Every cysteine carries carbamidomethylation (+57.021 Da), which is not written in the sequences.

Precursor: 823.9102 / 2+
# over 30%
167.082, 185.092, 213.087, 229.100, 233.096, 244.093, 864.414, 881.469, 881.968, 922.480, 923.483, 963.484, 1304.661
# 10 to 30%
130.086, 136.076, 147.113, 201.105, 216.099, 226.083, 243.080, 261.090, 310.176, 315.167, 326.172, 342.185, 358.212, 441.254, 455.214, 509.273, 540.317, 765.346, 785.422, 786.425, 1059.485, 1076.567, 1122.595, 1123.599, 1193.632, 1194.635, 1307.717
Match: GDAVPMIVVMESGDVK (very likely, 90%)
Calculated monoisotopic mass: 1645.8055 Da
Error: +0.2 ppm
Explained intensity: 38%
Bond coverage: 7 of 15
Neutral mass: 1645.806 Da
Fragment annotation: y12+ 1304.661, b3+ 244.093, y9+ 963.484, y8+ 864.414, y7+ 765.346, internal PMI 342.185, y10+ 1076.567, a3+ 216.099, internal VPMI 441.254, y1+ 147.113, b3-H2O+ 226.083, y1-NH3+ 130.086
Probable second peptide in the scan: EMENTTPDLELATVHYLGAAYK (3+), giving b2+ 261.090, y2+ 310.176, y5+ 509.273, y7+ 785.422, y8+ 922.480, y10+ 1122.595, y11+ 1193.632

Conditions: Organism(s): Segatella baroniae B14. Recorded for this sample: strain: B14; material: cells; medium: M2-B. Digestion protease: trypsin. Instrument used: Q Exactive HF. Fragmentation used: HCD.